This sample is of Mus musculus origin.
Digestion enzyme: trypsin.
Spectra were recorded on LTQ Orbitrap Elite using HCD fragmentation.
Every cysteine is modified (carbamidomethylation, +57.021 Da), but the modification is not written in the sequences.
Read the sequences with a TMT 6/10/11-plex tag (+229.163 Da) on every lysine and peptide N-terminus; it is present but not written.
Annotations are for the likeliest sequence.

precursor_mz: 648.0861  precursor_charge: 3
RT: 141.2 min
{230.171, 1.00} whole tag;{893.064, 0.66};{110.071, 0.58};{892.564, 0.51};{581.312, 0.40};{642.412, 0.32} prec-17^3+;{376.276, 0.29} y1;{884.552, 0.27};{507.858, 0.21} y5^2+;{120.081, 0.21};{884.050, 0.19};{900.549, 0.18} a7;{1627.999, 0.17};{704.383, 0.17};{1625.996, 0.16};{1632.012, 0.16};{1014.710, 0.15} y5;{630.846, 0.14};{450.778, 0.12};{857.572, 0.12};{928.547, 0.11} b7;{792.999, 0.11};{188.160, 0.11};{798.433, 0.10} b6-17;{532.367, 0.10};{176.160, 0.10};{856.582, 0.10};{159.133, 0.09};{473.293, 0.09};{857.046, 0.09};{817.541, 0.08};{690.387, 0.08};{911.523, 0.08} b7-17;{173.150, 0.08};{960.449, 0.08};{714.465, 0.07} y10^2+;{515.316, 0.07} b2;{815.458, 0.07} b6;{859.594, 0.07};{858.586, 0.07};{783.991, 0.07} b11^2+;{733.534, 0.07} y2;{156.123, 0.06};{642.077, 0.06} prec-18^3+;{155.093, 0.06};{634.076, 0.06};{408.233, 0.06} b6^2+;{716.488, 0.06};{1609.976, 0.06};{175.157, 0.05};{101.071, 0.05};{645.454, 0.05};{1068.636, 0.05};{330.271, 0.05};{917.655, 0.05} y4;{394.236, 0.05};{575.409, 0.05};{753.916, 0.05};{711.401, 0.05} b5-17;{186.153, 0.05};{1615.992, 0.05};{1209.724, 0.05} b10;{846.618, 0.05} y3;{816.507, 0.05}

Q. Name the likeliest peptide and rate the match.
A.
- ERGGVSLPALKK	firm

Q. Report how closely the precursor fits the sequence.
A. Taking 648.0854 as the calculated m/z, the error equals +1.1 ppm.

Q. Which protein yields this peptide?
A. Histone H1.5 (H1-5, P43276), residues 53 to 64; it is shared, with other genes numbering 1.

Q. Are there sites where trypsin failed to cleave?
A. Yes; the enzyme missed 2, after R2 and K11.